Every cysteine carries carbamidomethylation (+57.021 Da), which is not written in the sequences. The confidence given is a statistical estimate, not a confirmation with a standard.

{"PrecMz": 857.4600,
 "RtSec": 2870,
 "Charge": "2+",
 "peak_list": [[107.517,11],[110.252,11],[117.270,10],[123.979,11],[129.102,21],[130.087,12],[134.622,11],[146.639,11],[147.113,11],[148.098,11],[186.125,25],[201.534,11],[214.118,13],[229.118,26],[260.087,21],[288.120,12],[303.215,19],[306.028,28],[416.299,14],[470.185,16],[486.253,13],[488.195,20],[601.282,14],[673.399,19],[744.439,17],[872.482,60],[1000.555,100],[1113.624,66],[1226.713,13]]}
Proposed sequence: LDSGDLLQQAQEIRK 99%
Elemental formula: C72H124N22O26 | Theoretical neutral mass: 1712.9057 Da | Error: -0.2 ppm | Intensity explained: 72% | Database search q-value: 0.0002 | Source protein: Nicotinate phosphoribosyltransferase (NAPRT, Q6XQN6) | Residues: 319-333 | Taxon: Homo sapiens | Precursor neutral mass: 1712.905 Da | Order not fixed by the main ion series: L1-D2, S3-D5, Q11-E12
Peak assignments: 147.113 -> y1 | 303.215 -> y2 | 416.299 -> y3 | 673.399 -> y5 | 744.439 -> y6 | 872.482 -> y7 | 1000.555 -> y8 | 1113.624 -> y9 | 1226.713 -> y10 | 229.118 -> b2 | 488.195 -> b5 | 601.282 -> b6 | 129.102 -> y1-H2O | 130.087 -> y1-NH3 | 470.185 -> b5-H2O | 260.087 -> internal-DSG

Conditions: The sample was taken from Homo sapiens. Experimental condition: run type: fraction series; material: kidney cortex biopsy, pooled; fraction: gel slice 13. Proteins were subjected to digestion with trypsin. Source instrument: Q Exactive HF.